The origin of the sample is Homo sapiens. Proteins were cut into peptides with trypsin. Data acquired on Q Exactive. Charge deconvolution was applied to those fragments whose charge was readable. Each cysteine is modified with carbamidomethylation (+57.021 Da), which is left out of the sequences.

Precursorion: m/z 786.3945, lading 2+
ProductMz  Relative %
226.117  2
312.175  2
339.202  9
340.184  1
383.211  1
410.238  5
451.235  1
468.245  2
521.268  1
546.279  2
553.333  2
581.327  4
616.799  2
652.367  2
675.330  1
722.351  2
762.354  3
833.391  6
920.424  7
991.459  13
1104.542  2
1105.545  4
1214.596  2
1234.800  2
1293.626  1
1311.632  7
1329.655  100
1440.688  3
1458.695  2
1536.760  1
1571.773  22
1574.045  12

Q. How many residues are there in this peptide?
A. Number of residues: 14.

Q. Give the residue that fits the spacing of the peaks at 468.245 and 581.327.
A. The interval measures 113.082 and matches leucine or isoleucine (L/I), residue mass 113.084.

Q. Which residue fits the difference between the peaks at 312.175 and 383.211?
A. gap=71.036; residue=alanine (A); residue mass=71.037

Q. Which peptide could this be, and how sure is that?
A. LEPQIASASEYAHR, high

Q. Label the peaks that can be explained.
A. 1329.655 (y12); 1571.773 (parent); 991.459 (y9); 339.202 (internal PQI); 1311.632 (y12-H2O); 920.424 (y8); 833.391 (y7); 410.238 (internal PQIA); 581.327 (b5); 762.354 (y6); 1440.688 (y13-H2O); 468.245 (b4); 1214.596 (y11-H2O); 226.117 (internal PQ); 553.333 (a5); 652.367 (b6); 1104.542 (y10); 1458.695 (y13); 312.175 (y2); 546.279 (y4); 616.799 (y11^2+); 340.184 (b3); 383.211 (y3)

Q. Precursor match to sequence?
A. Theoretical m/z 786.3943; mass error +0.3 ppm.

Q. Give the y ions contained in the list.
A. y2, y3, y4, y6, y7, y8, y9, y10, y11, y12 and y13.

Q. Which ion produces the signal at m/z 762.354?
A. Peak at m/z 762.354, assigned y6: the last 6 residues (SEYAHR), charge 1+.

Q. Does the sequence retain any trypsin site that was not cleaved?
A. It has none.